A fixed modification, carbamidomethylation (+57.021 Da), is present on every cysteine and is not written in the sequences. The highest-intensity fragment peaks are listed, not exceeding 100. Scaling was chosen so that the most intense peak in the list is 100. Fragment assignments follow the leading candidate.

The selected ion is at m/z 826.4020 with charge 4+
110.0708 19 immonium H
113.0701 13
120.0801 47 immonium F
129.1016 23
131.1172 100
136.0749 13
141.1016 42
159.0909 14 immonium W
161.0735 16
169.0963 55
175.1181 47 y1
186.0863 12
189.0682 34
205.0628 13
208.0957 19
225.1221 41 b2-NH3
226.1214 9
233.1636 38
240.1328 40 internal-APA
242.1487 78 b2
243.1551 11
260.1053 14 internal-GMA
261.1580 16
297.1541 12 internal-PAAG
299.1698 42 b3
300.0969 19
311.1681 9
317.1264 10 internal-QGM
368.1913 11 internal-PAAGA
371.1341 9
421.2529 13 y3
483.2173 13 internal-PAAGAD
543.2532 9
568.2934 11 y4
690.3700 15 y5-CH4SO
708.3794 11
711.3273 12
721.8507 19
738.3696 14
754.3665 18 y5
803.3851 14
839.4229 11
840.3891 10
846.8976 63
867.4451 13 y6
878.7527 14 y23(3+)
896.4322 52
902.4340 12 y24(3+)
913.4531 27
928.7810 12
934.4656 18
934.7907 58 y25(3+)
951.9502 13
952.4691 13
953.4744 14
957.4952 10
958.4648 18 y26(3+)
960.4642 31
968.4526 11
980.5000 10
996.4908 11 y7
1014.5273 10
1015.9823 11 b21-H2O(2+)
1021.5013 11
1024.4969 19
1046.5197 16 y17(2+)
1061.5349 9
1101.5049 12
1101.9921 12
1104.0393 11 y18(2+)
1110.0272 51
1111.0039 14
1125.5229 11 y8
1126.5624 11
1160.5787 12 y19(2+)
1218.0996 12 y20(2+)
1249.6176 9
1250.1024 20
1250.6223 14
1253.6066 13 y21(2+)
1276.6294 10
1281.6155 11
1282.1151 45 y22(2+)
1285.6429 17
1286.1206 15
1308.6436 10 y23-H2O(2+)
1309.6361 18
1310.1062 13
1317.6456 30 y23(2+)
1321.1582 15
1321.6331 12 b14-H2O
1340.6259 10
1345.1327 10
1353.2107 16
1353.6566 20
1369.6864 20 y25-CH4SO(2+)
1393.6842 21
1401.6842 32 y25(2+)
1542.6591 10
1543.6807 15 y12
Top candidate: LQGMAPAAGADLDKIGLHSDSQ(deam)EELWM(ox)FVR (0.75)
Precursor neutral mass: 3301.579 Da

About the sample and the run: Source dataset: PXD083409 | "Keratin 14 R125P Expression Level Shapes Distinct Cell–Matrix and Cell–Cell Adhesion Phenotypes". The sample was taken from Homo sapiens. Sample details: material: integrin adhesion complexes from keratinocytes; time: 72 h culture; extract: DTBP-crosslinked integrin adhesion complex isolation, in-gel trypsin digestion. The proteins were cleaved with trypsin. Instrument: Q Exactive HF.